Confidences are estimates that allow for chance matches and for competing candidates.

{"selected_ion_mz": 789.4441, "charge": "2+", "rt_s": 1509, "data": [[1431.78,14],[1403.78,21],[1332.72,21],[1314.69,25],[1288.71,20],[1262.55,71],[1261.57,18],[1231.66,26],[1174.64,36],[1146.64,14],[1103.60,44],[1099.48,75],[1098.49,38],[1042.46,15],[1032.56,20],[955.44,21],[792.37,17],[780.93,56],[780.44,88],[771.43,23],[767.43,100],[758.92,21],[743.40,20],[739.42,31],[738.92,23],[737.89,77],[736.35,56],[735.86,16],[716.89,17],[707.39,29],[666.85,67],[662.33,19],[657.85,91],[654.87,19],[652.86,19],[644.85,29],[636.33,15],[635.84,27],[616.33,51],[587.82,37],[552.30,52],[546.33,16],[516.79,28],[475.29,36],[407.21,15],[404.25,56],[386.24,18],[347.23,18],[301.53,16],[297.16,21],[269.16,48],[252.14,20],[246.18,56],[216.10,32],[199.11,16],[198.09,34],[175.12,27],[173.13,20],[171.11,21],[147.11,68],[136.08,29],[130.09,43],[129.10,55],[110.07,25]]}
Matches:
#1 TPAHIRENLAAGTVK (99%)
Mods: none | Elemental formula: C68H116N22O21 | Calculated mass: 1576.8685 Da | Bonds covered: 10 of 14 | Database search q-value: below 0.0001 | Observed mass: 1576.874 Da | Order taken from the database: I5-L9
Matched peaks:
ion	m/z
b13-H2O 2+	657.85
precursor-H2O 2+	780.44
y1	147.11
b13 2+	666.85
y2	246.18
y4	404.25
precursor-NH3 2+	780.93
y1-H2O	129.10
b10 2+	552.30
b12 2+	616.33
b10	1103.60
y1-NH3	130.09
b11 2+	587.82
b11	1174.64
y5	475.29
y14 2+ isotope	739.42
b14-H2O 2+	707.39
b9 2+	516.79
b12	1231.66
b13-H2O	1314.69
immonium H	110.07
y14 2+	738.92
b13	1332.72
a14	1403.78
a2	171.11
b3-H2O	252.14
b9	1032.56
y12 2+	654.87
y4-H2O	386.24
y3	347.23
y6	546.33
b2	199.11
b4	407.21
b14	1431.78
a11	1146.64

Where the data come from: The sample material stems from Streptomyces peucetius subsp. caesius. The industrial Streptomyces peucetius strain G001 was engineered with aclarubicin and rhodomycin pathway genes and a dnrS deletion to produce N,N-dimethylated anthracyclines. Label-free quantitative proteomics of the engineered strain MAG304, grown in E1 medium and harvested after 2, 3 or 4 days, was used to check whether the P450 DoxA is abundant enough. Proteins were subjected to digestion with trypsin. Spectra from Q Exactive HF, fragmentation method HCD.